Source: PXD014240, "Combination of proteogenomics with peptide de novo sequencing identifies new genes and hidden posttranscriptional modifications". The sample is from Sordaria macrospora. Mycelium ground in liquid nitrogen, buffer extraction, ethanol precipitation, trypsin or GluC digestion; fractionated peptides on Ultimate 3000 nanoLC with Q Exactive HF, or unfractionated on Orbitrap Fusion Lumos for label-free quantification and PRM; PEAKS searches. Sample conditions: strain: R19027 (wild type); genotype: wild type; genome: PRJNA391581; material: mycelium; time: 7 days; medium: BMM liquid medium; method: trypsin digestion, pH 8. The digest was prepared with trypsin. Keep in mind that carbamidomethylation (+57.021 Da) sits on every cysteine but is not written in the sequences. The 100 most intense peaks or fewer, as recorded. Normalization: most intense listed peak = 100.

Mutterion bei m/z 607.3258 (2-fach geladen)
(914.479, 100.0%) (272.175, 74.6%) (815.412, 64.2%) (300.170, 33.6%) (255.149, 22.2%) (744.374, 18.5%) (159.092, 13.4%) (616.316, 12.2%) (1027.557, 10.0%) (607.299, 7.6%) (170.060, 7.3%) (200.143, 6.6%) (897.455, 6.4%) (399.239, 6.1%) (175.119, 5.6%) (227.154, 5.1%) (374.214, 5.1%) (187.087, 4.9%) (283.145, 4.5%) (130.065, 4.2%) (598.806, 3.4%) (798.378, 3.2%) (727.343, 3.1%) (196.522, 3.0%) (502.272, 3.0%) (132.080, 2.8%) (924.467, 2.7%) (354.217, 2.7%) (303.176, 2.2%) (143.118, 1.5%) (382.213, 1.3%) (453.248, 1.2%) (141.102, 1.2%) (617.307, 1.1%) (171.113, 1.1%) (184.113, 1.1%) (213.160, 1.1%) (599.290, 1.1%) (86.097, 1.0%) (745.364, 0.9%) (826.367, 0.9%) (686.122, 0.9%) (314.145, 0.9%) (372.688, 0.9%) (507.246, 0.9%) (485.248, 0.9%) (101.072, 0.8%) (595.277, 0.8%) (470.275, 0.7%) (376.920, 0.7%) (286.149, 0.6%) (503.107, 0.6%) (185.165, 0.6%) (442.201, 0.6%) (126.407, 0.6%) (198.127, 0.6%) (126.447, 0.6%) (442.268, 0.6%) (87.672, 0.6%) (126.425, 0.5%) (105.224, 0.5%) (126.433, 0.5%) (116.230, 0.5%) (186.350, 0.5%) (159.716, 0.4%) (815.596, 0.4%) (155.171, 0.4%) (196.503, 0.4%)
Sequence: WIVAQNQAQR
Conf.: 0.99
Mods: none
Theoretical neutral mass: 1212.6364 Da
Cleavages seen: 9 of 9
From protein: L-2-hydroxyglutarate dehydrogenase, mitochondrial (SMACR_03784, A0A8S8ZFF2)
Protein positions: 142-151
Species: Sordaria macrospora
Neutral mass: 1212.637 Da
Residues whose order the peaks leave open: none
Peak labels: 86.097 imm. L/I, 101.072 imm. Q, 143.118 internal VA-CO, 159.092 imm. W, 171.113 internal VA, 175.119 y1, 185.165 internal IV-CO, 213.160 internal IV, 272.175 a2, 286.149 y2-NH3, 300.170 b2, 303.176 y2, 314.145 internal AQN, 372.688 y6^2+, 374.214 y3, 399.239 b3, 442.201 internal AQNQ, 470.275 b4, 485.248 y4-NH3, 502.272 y4, 598.806 precursor-NH3^2+, 599.290 y5-NH3, 616.316 y5, 727.343 y6-NH3, 744.374 y6, 798.378 y7-NH3, 815.412 y7, 897.455 y8-NH3, 914.479 y8, 1027.557 y9